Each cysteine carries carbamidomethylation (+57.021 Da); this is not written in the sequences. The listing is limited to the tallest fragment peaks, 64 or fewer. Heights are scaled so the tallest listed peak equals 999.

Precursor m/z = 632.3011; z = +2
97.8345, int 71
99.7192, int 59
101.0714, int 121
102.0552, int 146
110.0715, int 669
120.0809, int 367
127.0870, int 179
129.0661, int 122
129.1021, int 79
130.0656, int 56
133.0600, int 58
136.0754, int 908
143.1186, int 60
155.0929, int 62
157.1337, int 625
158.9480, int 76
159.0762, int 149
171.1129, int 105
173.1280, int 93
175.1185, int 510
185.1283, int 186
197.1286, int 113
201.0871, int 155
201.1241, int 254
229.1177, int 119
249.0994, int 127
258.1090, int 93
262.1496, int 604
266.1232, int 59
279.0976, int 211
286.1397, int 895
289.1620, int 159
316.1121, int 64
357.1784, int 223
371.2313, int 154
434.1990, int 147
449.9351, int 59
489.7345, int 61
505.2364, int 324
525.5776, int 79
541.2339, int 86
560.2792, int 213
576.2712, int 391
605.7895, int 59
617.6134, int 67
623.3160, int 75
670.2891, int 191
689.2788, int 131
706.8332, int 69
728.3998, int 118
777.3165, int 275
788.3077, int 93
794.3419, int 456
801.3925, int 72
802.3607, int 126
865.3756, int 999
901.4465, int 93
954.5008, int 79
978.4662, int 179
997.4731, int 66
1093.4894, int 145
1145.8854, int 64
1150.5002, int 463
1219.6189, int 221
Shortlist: {"IGDLAW(diox)AAGDSR": "good, 90%"}
Modifications: dioxidation on W6
Elemental formula: C53H82N16O20
Monoisotopic mass: 1262.5891 Da
Precursor mass error: -1.2 ppm
Bond coverage: 10 of 11
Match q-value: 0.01
Organism: Pseudomonas aeruginosa
Neutral mass: 1262.588 Da
Identified fragments:
101.0714 internal AG-CO
129.0661 internal AG
143.1186 a2
157.1337 internal LA-CO
171.1129 b2
175.1185 y1
185.1283 internal LA
201.1241 internal DL-CO
229.1177 internal DL
262.1496 y2
286.1397 b3
357.1784 internal GDLA
434.1990 y4
489.7345 y9²⁺
505.2364 y5
576.2712 y6
777.3165 y7-NH3
794.3419 y7
865.3756 y8
978.4662 y9
1093.4894 y10
1150.5002 y11

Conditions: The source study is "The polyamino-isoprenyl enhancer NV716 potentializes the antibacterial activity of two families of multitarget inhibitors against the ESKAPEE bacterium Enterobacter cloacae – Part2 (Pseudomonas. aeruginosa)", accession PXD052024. This sample is of Pseudomonas aeruginosa BWHPSA046 origin. Sample details: strain: PAO1; material: total cell lysate; extract: streptavidin enrichment of desthiobiotin-clicked proteins. The proteins underwent trypsin digestion. Measurements were performed with Q Exactive Plus as the instrument. Multiply charged fragments may be listed at their singly charged m/z, since the data were charge-deconvoluted.